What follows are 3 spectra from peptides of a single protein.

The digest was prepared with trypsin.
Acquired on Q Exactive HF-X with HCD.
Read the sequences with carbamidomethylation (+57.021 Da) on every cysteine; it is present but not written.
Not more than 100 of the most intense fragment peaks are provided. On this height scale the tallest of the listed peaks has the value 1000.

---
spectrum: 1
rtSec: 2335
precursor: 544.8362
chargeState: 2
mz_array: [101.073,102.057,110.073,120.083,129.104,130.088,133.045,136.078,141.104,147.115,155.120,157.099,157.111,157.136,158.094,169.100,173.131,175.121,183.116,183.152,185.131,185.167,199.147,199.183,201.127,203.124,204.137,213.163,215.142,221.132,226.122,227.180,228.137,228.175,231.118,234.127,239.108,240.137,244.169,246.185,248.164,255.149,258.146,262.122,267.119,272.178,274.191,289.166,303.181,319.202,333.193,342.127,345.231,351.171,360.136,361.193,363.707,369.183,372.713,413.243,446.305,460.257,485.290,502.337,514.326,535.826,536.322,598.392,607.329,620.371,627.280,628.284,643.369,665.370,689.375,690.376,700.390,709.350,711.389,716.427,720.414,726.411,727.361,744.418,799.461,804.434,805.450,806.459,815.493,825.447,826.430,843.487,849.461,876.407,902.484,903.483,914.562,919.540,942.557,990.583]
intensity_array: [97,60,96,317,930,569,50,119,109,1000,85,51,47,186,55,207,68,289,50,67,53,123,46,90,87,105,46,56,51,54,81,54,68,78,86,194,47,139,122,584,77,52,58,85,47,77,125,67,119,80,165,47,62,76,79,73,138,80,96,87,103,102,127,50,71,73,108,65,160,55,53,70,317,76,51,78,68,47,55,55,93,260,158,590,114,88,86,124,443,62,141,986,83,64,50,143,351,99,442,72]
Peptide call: RILMETVVK [0.95]
Explained peaks:
  147.115 y1
  246.185 y2
  446.305 y4
  514.326 b4
  643.369 b5
  744.418 b6
  372.713 b6++
  843.487 b7
  942.557 b8
  129.104 y1-H2O
  130.088 y1-NH3
  228.175 y2-H2O
  215.142 y4-NH3++
  726.411 b6-H2O
  363.707 b6-H2O++
  413.243 b7-H2O++
  716.427 a6
  815.493 a7
  914.562 a8
  535.826 precursor-H2O++
  536.322 precursor-NH3++
  102.057 imm. E

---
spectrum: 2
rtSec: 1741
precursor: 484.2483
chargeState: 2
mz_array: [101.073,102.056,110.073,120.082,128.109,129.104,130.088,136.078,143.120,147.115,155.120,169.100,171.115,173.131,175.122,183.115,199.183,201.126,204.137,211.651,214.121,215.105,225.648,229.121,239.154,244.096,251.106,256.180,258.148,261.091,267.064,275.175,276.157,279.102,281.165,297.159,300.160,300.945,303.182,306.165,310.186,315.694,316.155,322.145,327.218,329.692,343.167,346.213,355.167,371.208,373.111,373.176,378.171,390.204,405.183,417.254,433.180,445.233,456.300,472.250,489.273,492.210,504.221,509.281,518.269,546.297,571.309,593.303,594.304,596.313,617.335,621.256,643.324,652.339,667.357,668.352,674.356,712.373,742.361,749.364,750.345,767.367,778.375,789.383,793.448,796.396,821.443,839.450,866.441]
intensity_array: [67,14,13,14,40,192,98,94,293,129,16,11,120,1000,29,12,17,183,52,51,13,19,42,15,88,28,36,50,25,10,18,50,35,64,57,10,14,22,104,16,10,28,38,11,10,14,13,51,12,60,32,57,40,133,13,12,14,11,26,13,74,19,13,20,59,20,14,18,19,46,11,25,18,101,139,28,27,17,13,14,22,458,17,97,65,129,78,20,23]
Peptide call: TVDYVNEK [0.99]
Explained peaks:
  147.115 y1
  276.157 y2
  390.204 y3
  489.273 y4
  652.339 y5
  767.367 y6
  866.441 y7
  201.126 b2
  316.155 b3
  129.104 y1-H2O
  130.088 y1-NH3
  258.148 y2-H2O
  373.176 y3-NH3
  472.250 y4-NH3
  749.364 y6-H2O
  750.345 y6-NH3
  183.115 b2-H2O
  173.131 a2
  214.121 internal VN
  215.105 internal VD
  244.096 internal NE
  251.106 internal DY-CO
  279.102 internal DY
  343.167 internal VNE
  378.171 internal VDY
  102.056 imm. E
  136.078 imm. Y

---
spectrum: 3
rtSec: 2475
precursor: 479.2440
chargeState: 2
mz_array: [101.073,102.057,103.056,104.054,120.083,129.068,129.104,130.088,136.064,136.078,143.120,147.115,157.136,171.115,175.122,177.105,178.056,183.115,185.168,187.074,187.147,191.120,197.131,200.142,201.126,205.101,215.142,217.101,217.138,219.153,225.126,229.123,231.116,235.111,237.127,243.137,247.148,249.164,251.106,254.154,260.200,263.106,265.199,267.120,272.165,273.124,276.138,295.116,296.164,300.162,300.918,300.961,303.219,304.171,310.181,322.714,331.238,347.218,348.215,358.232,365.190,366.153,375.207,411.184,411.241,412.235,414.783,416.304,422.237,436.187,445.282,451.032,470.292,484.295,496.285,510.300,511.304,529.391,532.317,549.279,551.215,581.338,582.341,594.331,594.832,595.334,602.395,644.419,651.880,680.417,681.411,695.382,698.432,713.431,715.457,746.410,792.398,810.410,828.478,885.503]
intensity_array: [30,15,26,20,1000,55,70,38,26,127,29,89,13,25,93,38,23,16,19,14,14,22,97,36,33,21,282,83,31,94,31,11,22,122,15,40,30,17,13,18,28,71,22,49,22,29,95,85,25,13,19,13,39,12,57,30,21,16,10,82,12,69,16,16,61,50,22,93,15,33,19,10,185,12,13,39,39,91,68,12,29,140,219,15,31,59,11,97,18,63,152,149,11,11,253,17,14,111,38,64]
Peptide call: FDYSNALK [0.99]
Explained peaks:
  147.115 y1
  260.200 y2
  331.238 y3
  445.282 y4
  532.317 y5
  695.382 y6
  810.410 y7
  263.106 b2
  129.104 y1-H2O
  130.088 y1-NH3
  792.398 y7-H2O
  235.111 a2
  273.124 internal SNA
  436.187 internal YSNA
  120.083 imm. F
  136.078 imm. Y
Looks chimeric with: EIADILKR/2 at m/z 479.30, with y1 175.122, b2 243.137, y2 303.219, y3 416.304, y4 529.391, y5 644.419, y6 715.457

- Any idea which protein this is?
  Glucose-6-phosphate isomerase (pgi, A0A1D2LA04, Brochothrix thermosphacta).

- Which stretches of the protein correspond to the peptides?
  FDYSNALK (6-13), RILMETVVK (322-330), TVDYVNEK (357-364).

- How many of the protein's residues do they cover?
  6% coverage, from 25 of 450 residues.